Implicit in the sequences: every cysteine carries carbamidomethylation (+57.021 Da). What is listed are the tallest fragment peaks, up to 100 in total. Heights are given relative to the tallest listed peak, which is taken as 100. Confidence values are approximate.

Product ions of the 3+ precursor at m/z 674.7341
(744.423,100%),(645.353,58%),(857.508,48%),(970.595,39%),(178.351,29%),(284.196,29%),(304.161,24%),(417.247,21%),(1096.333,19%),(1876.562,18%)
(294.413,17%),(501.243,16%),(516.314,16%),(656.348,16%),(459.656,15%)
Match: GLLLEEGIVQLLVEVLER
Certainty: 0.90
Share of listed intensity explained: 72%; Precursor neutral mass: 2021.180 Da; Order taken from the database: G1-L3, L4-Q10, E17-R18
Peak labels: b3 284.196, y2 304.161, y3 417.247, y4 516.314, y5 645.353, y6 744.423, y7 857.508, y8 970.595

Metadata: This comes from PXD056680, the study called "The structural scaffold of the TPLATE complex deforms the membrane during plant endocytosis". The origin of the sample is Arabidopsis thaliana. Proteins were subjected to digestion with trypsin.